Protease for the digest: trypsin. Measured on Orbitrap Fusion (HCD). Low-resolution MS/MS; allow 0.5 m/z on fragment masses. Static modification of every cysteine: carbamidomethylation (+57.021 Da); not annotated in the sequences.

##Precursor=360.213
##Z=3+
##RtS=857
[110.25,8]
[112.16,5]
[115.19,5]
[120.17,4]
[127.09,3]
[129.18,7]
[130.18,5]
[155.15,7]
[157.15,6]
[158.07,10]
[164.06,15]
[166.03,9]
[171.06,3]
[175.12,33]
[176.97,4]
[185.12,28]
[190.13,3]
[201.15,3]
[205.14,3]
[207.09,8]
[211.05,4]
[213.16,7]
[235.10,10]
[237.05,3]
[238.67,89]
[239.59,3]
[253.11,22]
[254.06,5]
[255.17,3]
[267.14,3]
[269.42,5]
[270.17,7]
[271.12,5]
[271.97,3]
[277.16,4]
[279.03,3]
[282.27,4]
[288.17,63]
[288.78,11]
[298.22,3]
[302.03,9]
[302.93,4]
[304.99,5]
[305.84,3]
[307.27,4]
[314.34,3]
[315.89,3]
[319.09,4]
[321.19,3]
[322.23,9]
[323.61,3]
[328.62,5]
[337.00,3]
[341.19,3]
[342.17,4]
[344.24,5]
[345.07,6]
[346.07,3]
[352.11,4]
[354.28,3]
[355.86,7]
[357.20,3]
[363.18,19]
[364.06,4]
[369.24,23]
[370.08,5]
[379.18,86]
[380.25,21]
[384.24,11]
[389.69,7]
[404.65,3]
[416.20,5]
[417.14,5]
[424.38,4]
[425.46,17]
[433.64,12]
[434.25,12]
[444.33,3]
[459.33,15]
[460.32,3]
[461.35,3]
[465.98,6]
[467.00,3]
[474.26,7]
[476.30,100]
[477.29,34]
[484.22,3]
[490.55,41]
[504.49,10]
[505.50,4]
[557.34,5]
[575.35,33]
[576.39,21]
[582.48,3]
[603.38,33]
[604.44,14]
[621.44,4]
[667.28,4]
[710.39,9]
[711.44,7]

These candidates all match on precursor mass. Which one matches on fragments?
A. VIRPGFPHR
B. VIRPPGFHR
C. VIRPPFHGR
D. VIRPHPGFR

D fits best.

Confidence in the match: high
Marked peaks:
* 175.12 = y1 +R
* 322.23 = y2 +F
* 379.18 = y3 +G
* 476.30 = y4 +P
* 238.67 = y4++
* 710.39 = y6 +PH
* 433.64 = y7++ +R
* 490.55 = y8++ +I
* 213.16 = b2 +VI
* 369.24 = b3 +R
* 603.38 = b5 +PH
* 158.07 = y1-NH3
* 185.12 = a2 or b3++
* 120.17 = F immonium
* 370.08 = b3 iso1
* 380.25 = y3 iso1
* 477.29 = y4 iso1
* 604.44 = b5 iso1